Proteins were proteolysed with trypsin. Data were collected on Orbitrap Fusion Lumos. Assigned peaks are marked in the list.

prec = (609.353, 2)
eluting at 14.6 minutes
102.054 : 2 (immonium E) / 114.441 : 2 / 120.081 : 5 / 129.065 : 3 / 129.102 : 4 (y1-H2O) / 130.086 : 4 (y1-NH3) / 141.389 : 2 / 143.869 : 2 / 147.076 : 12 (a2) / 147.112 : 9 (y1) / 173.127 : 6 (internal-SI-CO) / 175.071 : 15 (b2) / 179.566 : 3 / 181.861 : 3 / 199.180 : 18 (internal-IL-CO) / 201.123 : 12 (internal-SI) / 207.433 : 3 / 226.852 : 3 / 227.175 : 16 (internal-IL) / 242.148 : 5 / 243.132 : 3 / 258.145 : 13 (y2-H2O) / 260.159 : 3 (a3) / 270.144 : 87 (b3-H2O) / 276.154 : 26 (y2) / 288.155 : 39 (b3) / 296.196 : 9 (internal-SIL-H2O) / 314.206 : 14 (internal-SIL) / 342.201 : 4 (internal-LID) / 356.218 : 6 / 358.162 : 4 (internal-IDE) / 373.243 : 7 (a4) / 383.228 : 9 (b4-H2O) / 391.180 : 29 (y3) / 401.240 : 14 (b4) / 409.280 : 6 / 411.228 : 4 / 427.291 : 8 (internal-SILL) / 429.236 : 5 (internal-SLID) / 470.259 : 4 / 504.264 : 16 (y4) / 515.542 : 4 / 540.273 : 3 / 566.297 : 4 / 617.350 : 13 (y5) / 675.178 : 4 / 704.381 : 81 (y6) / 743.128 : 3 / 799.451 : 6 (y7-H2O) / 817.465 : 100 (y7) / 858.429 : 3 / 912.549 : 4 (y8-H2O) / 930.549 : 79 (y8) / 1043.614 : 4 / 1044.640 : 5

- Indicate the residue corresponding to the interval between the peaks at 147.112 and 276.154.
  Gap: 129.042 | Match: glutamate (E) | Residue mass: 129.043

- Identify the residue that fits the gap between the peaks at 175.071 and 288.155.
  The distance between the peaks is 113.084, which fits the residue mass of leucine or isoleucine (L/I), 113.084.

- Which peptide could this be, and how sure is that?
  SSILLSLIDEK - 99%

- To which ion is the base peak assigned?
  The signal at m/z 817.465 is annotated y7: the last 7 residues (LSLIDEK), charge 1+.

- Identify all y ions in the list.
  y1, y2, y3, y4, y5, y6, y7 and y8.

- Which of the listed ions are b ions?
  b2, b3 and b4.